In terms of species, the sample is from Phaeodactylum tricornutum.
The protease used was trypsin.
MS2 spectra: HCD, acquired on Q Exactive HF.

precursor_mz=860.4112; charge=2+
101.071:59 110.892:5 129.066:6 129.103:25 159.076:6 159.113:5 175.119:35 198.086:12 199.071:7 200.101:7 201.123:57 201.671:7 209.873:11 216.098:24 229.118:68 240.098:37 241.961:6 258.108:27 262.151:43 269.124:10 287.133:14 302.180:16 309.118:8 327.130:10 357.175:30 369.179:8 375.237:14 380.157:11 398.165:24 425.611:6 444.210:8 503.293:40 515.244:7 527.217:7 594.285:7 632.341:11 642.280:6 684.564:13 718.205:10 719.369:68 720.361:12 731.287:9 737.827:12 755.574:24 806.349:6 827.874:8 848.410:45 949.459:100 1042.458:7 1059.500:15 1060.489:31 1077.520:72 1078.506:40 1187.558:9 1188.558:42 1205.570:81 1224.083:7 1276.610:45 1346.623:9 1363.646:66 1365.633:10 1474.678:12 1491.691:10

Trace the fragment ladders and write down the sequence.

Precursor neutral mass is 1718.808 Da (m/z 860.4112, charge state 2+).

Take water plus a proton (19.018) as the start and read the y series from the C-terminus:
y1 175.119: +156.101 = R
y2 262.151: +87.032 = S
y3 375.237: +113.086 = L/I
y4 503.293: +128.056 = Q
y5 632.341: +129.048 = E
y6 719.369: +87.028 = S
y7 848.410: +129.041 = E
y8 949.459: +101.049 = T
y9 1077.520: +128.061 = Q
y10 1205.570: +128.050 = Q
y11 1276.610: +71.040 = A
y12 1363.646: +87.036 = S
y13 1491.691: +128.045 = Q
What is left from the last y ion to MH+: 228.12 = possibly D + L/I, or E + V (order not shown)

b ions in order from the N-terminus, measured from a proton (1.007):
b2 229.118: +228.111 = possibly D + L/I, or E + V, or M + P (order not shown)
b3 357.175: +128.057 = Q
b4 444.210: +87.035 = S
b5 515.244: +71.034 = A

What the steps support is [228.111 Da]QSAQQTESEQLSR; they leave the rest open. Leu and Ile weigh the same, so both are written L.

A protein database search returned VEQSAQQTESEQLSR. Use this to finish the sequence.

228.111 = VE (calculated 228.111)
Peptide mass: 1718.807 Da (calculated).

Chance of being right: 99%
Identified fragments: {"101.071": "imm. Q", "159.076": "SA internal", "175.119": "y_1", "198.086": "QS-H2O internal", "200.101": "AQ internal", "201.123": "a_2", "216.098": "QS internal", "229.118": "b_2", "240.098": "EQ-H2O internal", "258.108": "EQ internal", "262.151": "y_2", "269.124": "QSA-H2O internal", "287.133": "QSA internal", "357.175": "b_3", "375.237": "y_3", "444.210": "b_4", "503.293": "y_4", "515.244": "b_5", "594.285": "y_10-H2O 2+", "632.341": "y_5", "719.369": "y_6", "848.410": "y_7", "949.459": "y_8", "1059.500": "y_9-H2O", "1060.489": "y_9-NH3", "1077.520": "y_9", "1187.558": "y_10-H2O", "1188.558": "y_10-NH3", "1205.570": "y_10", "1276.610": "y_11", "1346.623": "y_12-NH3", "1363.646": "y_12", "1474.678": "y_13-NH3", "1491.691": "y_13"}